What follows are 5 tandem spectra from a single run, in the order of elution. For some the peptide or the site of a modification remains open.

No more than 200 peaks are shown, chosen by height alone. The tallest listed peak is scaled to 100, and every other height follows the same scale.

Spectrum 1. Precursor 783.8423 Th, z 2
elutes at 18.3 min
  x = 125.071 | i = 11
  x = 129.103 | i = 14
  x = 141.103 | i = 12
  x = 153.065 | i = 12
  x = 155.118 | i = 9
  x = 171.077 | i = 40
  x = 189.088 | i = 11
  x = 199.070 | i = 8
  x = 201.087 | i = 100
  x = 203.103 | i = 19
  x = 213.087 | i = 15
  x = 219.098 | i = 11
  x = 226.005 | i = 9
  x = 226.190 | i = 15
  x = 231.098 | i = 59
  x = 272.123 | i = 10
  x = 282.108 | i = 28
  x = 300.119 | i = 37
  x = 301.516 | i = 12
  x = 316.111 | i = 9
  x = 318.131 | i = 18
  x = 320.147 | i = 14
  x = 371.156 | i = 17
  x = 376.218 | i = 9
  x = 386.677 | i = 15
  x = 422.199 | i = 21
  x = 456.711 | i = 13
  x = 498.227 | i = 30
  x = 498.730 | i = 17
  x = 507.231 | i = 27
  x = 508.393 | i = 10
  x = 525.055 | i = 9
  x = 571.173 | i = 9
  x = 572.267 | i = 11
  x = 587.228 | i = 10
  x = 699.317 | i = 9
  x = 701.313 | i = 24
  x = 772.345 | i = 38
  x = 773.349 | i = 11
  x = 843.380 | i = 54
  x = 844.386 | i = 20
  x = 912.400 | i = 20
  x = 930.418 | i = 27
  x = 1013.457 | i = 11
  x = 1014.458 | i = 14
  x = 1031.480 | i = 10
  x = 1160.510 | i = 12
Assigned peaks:
| m/z | ion |
|---|---|
| 219.098 | y2 |
| 320.147 | y3 |
| 572.267 | b5 |
| 701.313 | b6 |
| 772.345 | b7 |
| 386.677 | b7^2 |
| 843.380 | b8 |
| 422.199 | b8^2 |
| 930.418 | b9 |
| 1031.480 | b10 |
| 1160.510 | b11 |
| 201.087 | y2-H2O |
| 912.400 | b9-H2O |
| 456.711 | b9-H2O^2 |
| 1013.457 | b10-H2O |
| 1014.458 | b10-NH3 |
| 507.231 | b10-H2O^2 |
| 171.077 | int(ST-H2O) |
| 189.088 | int(ST) |
| 203.103 | int(TE-CO) |
| 213.087 | int(TE-H2O) |
| 231.098 | int(TE) |
| 272.123 | int(AEA) |
| 300.119 | int(STE-H2O) |
| 318.131 | int(STE) |
| 773.349 | b7 M+1 |
| 844.386 | b8 M+1 |
Rank 1: KADE[+57.0215]AEAASTESTEA [0.25]; KAD[+57.0215]EAEAASTESTEA [0.20]; [+57.0215]-KADEAEAASTESTEA [0.15]; K[+57.0215]ADEAEAASTESTEA [0.10]
Localization is not certain.
Neutral mass: 1565.670 Da

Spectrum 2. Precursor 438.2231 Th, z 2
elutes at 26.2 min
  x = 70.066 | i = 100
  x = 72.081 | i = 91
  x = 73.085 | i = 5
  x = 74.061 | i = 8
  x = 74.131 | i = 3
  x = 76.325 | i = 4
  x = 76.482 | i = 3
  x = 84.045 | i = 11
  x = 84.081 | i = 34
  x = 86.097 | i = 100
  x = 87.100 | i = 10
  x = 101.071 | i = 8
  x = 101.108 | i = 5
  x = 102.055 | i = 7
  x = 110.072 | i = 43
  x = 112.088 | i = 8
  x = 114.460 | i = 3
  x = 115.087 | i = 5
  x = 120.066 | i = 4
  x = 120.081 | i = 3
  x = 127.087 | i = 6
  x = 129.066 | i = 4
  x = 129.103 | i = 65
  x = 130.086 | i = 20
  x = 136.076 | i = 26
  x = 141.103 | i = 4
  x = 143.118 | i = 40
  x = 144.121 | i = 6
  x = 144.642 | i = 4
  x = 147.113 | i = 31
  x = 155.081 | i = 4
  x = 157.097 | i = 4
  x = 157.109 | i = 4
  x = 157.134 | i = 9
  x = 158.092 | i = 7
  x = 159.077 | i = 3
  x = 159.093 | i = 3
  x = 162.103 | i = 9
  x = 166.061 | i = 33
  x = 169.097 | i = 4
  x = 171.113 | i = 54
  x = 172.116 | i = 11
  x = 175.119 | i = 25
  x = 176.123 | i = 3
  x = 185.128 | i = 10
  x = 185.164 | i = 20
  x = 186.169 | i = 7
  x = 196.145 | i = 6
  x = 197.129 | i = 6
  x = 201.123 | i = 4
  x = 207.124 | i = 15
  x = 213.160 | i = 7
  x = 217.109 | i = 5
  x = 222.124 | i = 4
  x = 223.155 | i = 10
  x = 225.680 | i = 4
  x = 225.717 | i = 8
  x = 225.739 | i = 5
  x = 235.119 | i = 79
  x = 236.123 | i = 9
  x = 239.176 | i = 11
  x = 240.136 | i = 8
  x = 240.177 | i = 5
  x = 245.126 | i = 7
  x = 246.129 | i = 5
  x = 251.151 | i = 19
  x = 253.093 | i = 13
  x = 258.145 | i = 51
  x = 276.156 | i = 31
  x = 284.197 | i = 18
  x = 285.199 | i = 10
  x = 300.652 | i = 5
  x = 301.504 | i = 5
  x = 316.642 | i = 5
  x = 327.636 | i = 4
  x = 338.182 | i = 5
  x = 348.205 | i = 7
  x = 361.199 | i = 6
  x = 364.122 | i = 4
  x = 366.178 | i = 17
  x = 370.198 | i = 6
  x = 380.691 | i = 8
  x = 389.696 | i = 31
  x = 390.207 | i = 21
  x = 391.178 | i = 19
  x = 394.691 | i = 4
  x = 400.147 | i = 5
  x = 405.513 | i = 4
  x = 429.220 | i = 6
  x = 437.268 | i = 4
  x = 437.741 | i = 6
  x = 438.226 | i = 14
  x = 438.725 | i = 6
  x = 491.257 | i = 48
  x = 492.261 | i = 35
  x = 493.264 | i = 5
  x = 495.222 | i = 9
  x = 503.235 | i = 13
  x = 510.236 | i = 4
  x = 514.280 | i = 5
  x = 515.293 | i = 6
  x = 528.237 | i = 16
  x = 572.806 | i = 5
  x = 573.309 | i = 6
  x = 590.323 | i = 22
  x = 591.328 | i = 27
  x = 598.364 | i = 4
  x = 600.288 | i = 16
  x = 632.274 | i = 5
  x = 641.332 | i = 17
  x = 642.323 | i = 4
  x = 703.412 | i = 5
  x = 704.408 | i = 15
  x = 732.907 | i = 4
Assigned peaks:
| m/z | ion |
|---|---|
| 147.113 | y1 |
| 276.156 | y2 |
| 391.178 | y3 |
| 528.237 | y4 |
| 641.332 | y5 |
| 389.696 | y6^2 |
| 235.119 | b2 |
| 348.205 | b3 |
| 600.288 | b5 |
| 300.652 | b5^2 |
| 129.103 | y1-H2O |
| 130.086 | y1-NH3 |
| 258.145 | y2-H2O |
| 510.236 | y4-H2O |
| 380.691 | y6-H2O^2 |
| 217.109 | b2-H2O |
| 207.124 | a2 |
| 429.220 | p-H2O^2 |
| 366.178 | int(LHD) |
| 495.222 | int(LHDE) |
| 503.235 | int(HLHD) |
| 70.066 | Imm-P |
| 84.045 | Imm-E-H2O |
| 84.081 | Imm-K-NH3 |
| 86.097 | Imm-L/I |
| 101.108 | Imm-K |
| 102.055 | Imm-E |
| 110.072 | Imm-H |
| 87.100 | Imm-L/I M+1 |
| 236.123 | b2 M+1 |
Rank 1: PHLHDEK [0.99]
Elemental formula: C38H58N12O12
Intensity explained: 47%
Neutral mass: 874.432 Da

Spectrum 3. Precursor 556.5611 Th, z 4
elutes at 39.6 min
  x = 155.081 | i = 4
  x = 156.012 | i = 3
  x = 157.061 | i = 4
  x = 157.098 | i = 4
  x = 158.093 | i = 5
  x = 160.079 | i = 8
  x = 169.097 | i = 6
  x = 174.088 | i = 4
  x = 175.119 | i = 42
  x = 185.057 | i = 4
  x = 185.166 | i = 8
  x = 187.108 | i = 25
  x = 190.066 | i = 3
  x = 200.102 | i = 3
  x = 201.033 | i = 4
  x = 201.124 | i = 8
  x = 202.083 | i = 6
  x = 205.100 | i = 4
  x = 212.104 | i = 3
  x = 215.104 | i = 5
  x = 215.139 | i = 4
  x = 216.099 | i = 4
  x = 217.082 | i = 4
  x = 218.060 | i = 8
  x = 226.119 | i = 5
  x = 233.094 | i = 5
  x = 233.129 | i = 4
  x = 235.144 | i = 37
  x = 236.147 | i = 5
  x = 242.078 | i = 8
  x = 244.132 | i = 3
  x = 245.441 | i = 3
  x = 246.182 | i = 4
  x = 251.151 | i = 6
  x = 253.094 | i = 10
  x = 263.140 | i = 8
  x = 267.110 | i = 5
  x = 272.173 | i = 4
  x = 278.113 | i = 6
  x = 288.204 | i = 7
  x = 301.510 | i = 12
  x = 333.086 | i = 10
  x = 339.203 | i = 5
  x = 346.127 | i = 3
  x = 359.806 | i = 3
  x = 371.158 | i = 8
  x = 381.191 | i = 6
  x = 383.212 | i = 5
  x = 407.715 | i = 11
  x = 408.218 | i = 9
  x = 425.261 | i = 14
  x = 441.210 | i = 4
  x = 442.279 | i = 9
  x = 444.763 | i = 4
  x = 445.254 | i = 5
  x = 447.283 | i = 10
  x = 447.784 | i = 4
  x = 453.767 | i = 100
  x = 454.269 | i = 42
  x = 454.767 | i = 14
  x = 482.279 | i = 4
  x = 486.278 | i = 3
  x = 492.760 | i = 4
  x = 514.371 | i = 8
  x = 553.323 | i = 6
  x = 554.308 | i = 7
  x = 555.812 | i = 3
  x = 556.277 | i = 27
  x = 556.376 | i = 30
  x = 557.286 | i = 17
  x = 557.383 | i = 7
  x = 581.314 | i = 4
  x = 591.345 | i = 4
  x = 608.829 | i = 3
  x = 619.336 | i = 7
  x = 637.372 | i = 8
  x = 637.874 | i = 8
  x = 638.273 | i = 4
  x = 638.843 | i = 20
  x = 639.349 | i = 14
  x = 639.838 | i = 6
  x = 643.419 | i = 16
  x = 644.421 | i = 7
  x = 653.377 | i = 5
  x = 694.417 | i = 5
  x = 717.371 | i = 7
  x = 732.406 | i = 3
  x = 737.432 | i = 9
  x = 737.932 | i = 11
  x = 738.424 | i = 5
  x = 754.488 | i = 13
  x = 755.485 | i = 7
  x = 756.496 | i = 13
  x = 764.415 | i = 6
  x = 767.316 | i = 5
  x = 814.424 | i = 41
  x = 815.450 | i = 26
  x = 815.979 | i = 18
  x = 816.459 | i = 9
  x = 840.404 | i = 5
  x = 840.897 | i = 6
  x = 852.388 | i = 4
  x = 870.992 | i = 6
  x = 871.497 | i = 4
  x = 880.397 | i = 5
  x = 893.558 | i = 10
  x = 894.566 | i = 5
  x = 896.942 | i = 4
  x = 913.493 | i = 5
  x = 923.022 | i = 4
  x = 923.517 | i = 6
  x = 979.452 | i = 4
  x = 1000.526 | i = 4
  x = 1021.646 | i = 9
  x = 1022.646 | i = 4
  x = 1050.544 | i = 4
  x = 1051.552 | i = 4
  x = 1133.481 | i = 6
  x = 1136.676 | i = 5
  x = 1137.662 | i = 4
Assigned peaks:
| m/z | ion |
|---|---|
| 175.119 | y1 |
| 288.204 | y2 |
| 514.371 | y4 |
| 643.419 | y5 |
| 756.496 | y6 |
| 893.558 | y7 |
| 447.283 | y7^2 |
| 1021.646 | y8 |
| 1136.676 | y9 |
| 637.372 | y10^2 |
| 737.432 | y12^2 |
| 923.022 | y16^2 |
| 263.140 | b2 |
| 158.093 | y1-NH3 |
| 870.992 | y15-NH3^2 |
| 235.144 | a2 |
| 381.191 | int(HDK) |
| 236.147 | a2 M+1 |
| 447.784 | y7^2 M+1 |
| 637.874 | y10^2 M+1 |
| 644.421 | y5 M+1 |
| 737.932 | y12^2 M+1 |
| 871.497 | y15-NH3^2 M+1 |
| 894.566 | y7 M+1 |
| 923.517 | y16^2 M+1 |
| 1022.646 | y8 M+1 |
Rank 1: VYNSQGVSIHDKHIEIIIR via the M+2 peak [0.98]
Elemental formula: C99H161N29O29
Intensity explained: 24%
Neutral mass: 2222.215 Da (M+2 peak)

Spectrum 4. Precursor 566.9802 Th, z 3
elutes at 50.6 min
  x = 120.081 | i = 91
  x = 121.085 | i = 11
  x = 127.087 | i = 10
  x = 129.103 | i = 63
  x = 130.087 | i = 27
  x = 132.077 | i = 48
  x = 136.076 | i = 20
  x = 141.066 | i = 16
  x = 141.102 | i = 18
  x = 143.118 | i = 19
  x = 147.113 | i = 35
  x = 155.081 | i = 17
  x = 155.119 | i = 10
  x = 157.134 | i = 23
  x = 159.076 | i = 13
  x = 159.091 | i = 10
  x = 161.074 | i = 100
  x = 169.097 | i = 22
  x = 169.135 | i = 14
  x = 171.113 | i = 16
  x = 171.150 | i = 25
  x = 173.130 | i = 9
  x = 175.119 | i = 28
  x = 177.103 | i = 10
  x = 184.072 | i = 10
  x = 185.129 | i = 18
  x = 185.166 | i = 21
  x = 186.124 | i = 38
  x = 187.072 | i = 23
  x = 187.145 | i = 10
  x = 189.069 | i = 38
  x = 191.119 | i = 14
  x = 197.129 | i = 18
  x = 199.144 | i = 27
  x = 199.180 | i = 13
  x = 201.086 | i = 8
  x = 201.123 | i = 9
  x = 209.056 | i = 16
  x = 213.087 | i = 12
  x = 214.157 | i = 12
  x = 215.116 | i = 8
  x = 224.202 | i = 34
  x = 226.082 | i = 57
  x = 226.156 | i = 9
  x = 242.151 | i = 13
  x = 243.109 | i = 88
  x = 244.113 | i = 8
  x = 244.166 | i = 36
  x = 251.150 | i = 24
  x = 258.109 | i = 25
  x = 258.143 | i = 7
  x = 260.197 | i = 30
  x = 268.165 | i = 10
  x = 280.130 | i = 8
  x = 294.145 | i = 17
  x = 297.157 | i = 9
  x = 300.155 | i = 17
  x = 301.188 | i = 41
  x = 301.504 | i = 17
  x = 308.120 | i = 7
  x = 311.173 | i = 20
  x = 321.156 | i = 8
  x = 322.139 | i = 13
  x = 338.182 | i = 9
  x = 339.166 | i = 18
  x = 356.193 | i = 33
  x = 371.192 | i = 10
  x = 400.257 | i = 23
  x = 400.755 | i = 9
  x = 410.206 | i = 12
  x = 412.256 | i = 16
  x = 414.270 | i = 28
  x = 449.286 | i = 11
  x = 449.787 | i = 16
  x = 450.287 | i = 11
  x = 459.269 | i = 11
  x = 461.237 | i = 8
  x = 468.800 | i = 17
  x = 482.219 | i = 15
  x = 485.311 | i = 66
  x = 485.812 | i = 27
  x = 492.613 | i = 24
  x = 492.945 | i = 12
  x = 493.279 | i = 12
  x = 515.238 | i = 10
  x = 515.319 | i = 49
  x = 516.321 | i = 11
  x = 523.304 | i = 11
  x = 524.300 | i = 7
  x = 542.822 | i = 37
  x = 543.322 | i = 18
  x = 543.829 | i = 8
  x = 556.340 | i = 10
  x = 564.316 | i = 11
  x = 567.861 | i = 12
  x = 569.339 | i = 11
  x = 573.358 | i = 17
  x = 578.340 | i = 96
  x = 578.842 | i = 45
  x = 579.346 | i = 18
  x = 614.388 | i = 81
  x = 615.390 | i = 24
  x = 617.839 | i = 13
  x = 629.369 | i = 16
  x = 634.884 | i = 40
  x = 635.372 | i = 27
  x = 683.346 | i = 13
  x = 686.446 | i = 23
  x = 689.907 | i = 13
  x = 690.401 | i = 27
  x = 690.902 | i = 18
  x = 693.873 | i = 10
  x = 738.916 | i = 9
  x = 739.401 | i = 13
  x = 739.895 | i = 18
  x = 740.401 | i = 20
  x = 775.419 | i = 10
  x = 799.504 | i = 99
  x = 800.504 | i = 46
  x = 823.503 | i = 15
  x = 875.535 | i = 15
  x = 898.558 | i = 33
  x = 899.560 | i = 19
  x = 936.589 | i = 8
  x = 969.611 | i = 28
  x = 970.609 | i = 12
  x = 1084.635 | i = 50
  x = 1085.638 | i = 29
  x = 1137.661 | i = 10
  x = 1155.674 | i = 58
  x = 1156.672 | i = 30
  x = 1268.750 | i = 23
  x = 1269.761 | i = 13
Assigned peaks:
| m/z | ion |
|---|---|
| 147.113 | y1 |
| 244.166 | y2 |
| 301.188 | y3 |
| 414.270 | y4 |
| 515.319 | y5 |
| 614.388 | y6 |
| 799.504 | y7 |
| 400.257 | y7^2 |
| 449.787 | y8^2 |
| 969.611 | y9 |
| 485.311 | y9^2 |
| 1084.635 | y10 |
| 542.822 | y10^2 |
| 1155.674 | y11 |
| 578.340 | y11^2 |
| 1268.750 | y12 |
| 634.884 | y12^2 |
| 189.069 | b2 |
| 129.103 | y1-H2O |
| 130.087 | y1-NH3 |
| 226.156 | y2-H2O |
| 1137.661 | y11-H2O |
| 569.339 | y11-H2O^2 |
| 689.907 | y13-H2O^2 |
| 690.401 | y13-NH3^2 |
| 161.074 | a2 |
| 127.087 | int(GP-CO) |
| 143.118 | int(AV-CO) |
| 155.081 | int(GP) |
| 157.134 | int(LA-CO) |
| 159.076 | int(AD-CO) |
| 171.113 | int(AV) |
| 173.130 | int(VT-CO) |
| 185.129 | int(LA) |
| 187.072 | int(AD) |
| 201.123 | int(VT) |
| 214.157 | int(QL-CO) |
| 215.116 | int(NQ-CO) |
| 242.151 | int(QL) |
| 243.109 | int(NQ) |
| 258.109 | int(ADA) |
| 268.165 | int(LGP) |
| 300.155 | int(LAD) |
| 356.193 | int(NQL) |
| 371.192 | int(LADA) |
| 244.113 | int(NQ) M+1 |
| 400.755 | y7^2 M+1 |
| 450.287 | y8^2 M+1 |
| 485.812 | y9^2 M+1 |
| 516.321 | y5 M+1 |
| 543.322 | y10^2 M+1 |
| 578.842 | y11^2 M+1 |
| 579.346 | y11^2 M+2 |
| 615.390 | y6 M+1 |
| 690.902 | y13-NH3^2 M+1 |
| 800.504 | y7 M+1 |
| 970.609 | y9 M+1 |
| 1085.638 | y10 M+1 |
| 1156.672 | y11 M+1 |
| 1269.761 | y12 M+1 |
Rank 1: GMNQLADAVK[+57.0215]VTLGPK [0.90]
Elemental formula: C73H127N21O23S
Intensity explained: 58%
Neutral mass: 1697.919 Da

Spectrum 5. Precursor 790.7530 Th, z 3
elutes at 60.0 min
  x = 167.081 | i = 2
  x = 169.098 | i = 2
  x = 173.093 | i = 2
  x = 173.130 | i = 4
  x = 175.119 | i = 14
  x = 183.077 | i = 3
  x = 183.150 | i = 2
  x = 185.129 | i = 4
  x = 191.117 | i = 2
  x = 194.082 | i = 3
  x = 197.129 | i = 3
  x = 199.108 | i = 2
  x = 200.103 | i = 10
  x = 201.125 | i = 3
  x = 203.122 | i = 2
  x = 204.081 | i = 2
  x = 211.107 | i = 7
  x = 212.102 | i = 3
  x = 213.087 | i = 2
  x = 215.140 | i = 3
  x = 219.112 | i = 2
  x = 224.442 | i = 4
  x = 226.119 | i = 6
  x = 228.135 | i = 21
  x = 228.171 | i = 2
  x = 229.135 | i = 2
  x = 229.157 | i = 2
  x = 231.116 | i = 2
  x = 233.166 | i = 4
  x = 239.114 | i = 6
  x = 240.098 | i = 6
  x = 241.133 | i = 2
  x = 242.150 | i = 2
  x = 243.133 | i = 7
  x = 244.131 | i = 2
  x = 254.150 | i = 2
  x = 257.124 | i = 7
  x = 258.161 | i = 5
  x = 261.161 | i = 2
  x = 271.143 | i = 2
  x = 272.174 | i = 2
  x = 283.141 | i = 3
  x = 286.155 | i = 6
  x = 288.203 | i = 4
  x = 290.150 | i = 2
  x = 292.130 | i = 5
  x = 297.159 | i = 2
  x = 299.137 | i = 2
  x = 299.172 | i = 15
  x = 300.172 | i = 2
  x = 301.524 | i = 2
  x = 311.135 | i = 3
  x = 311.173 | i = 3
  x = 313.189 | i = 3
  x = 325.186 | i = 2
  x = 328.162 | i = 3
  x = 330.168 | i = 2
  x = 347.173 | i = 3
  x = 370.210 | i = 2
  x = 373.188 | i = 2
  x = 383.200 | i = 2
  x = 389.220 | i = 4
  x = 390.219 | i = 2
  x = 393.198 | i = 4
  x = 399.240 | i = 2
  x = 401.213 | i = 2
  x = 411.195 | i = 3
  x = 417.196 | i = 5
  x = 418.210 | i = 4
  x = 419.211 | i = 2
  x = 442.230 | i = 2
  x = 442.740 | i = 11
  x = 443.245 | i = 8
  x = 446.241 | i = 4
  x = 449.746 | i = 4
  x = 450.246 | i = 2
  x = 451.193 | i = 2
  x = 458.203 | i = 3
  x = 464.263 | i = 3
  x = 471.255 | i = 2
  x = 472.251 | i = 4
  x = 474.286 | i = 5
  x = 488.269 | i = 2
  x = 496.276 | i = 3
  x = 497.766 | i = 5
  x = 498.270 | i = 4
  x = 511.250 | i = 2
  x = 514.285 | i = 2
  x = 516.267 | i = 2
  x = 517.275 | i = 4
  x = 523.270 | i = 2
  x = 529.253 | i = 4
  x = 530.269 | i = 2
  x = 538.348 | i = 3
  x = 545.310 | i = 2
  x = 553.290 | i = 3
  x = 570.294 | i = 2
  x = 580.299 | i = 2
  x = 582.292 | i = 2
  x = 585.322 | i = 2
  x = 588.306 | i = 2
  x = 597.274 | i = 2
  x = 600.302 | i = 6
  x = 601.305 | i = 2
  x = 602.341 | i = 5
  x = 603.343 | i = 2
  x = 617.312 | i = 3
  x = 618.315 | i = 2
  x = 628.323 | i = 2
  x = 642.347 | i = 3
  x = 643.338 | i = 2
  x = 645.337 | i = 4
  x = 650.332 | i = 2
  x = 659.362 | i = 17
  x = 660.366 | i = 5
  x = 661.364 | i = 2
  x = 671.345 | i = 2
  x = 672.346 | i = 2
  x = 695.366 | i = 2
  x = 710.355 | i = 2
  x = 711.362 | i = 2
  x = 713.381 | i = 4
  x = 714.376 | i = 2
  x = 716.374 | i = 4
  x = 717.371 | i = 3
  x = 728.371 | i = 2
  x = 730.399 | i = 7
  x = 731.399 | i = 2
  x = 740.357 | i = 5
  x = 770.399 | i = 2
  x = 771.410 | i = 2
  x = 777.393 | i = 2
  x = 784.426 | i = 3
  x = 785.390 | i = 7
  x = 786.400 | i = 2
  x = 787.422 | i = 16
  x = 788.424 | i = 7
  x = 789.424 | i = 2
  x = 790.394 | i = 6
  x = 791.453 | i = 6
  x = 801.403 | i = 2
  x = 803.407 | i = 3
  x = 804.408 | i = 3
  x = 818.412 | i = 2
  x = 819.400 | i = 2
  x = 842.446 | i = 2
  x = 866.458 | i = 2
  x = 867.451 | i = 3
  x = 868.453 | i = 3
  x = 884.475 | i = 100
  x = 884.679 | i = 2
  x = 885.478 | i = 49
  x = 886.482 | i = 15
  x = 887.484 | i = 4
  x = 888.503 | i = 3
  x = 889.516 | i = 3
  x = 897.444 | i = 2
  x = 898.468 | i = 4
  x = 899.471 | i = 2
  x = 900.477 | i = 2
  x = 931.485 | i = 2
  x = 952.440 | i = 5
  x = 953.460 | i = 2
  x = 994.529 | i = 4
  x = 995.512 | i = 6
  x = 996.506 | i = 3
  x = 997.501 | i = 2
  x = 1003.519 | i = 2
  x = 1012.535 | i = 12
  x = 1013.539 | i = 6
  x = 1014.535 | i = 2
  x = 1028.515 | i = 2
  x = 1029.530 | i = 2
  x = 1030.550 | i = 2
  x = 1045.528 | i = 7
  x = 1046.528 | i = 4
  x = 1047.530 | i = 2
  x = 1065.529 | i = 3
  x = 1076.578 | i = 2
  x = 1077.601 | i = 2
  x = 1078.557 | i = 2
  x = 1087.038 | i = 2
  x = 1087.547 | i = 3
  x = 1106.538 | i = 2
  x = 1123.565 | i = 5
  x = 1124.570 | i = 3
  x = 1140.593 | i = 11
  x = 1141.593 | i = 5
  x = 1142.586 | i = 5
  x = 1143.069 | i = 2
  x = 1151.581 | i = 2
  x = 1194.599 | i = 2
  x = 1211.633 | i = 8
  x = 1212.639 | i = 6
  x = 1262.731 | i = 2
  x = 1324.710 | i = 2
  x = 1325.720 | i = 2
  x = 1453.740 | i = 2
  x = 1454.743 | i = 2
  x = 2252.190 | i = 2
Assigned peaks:
| m/z | ion |
|---|---|
| 175.119 | y1 |
| 288.203 | y2 |
| 474.286 | y3 |
| 602.341 | y5 |
| 659.362 | y6 |
| 730.399 | y7 |
| 787.422 | y8 |
| 884.475 | y9 |
| 442.740 | y9^2 |
| 1012.535 | y10 |
| 1140.593 | y11 |
| 1211.633 | y12 |
| 1324.710 | y13 |
| 898.468 | y18^2 |
| 228.135 | b2 |
| 299.172 | b3 |
| 446.241 | b4 |
| 517.275 | b5 |
| 645.337 | b7 |
| 716.374 | b8 |
| 803.407 | b9 |
| 1045.528 | b11 |
| 585.322 | y5-NH3 |
| 713.381 | y7-NH3 |
| 770.399 | y8-NH3 |
| 867.451 | y9-NH3 |
| 995.512 | y10-NH3 |
| 1123.565 | y11-NH3 |
| 1194.599 | y12-NH3 |
| 211.107 | b2-NH3 |
| 785.390 | b9-H2O |
| 1028.515 | b11-NH3 |
| 173.130 | int(SL-CO) |
| 185.129 | int(LA) |
| 191.117 | int(AF-CO) |
| 200.103 | int(QA) |
| 201.125 | int(SL) |
| 215.140 | int(LE-CO) |
| 219.112 | int(AF) |
| 226.119 | int(QP) |
| 243.133 | int(LE) |
| 257.124 | int(QQ) |
| 271.143 | int(AGAA) |
| 272.174 | int(WL-CO) |
| 283.141 | int(QPG) |
| 290.150 | int(AFA) |
| 300.172 | int(WL) |
| 313.189 | int(LAQ) |
| 328.162 | int(AQQ) |
| 330.168 | int(SLE) |
| 347.173 | int(QAF) |
| 418.210 | int(QAFA) |
| 442.230 | int(ELAQ) |
| 229.135 | b2 M+1 |
| 419.211 | int(QAFA) M+1 |
| 443.245 | y9^2 M+1 |
| 603.343 | y5 M+1 |
| 660.366 | y6 M+1 |
| 661.364 | y6 M+2 |
| 731.399 | y7 M+1 |
| 786.400 | b9-H2O M+1 |
| 788.424 | y8 M+1 |
| 789.424 | y8 M+2 |
| 804.408 | b9 M+1 |
| 868.453 | y9-NH3 M+1 |
| 885.478 | y9 M+1 |
| 886.482 | y9 M+2 |
| 887.484 | y9 M+3 |
| 1013.539 | y10 M+1 |
| 1014.535 | y10 M+2 |
| 1046.528 | b11 M+1 |
| 1047.530 | b11 M+2 |
| 1124.570 | y11-NH3 M+1 |
| 1141.593 | y11 M+1 |
| 1212.639 | y12 M+1 |
| 1325.720 | y13 M+1 |
Rank 1: VQAFAGAASLELAQQPGAGGAWLR via the M+1 peak [0.99]
Elemental formula: C106H165N31O31
Intensity explained: 62%
Neutral mass: 2369.237 Da (M+1 peak)

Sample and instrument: organism=Streptomyces peucetius subsp. caesius. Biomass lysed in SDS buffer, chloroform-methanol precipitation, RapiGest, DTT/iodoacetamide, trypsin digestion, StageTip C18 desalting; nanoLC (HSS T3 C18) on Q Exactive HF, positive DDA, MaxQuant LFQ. Enzyme: trypsin. Instrument used: Q Exactive HF. Fragmentation used: HCD.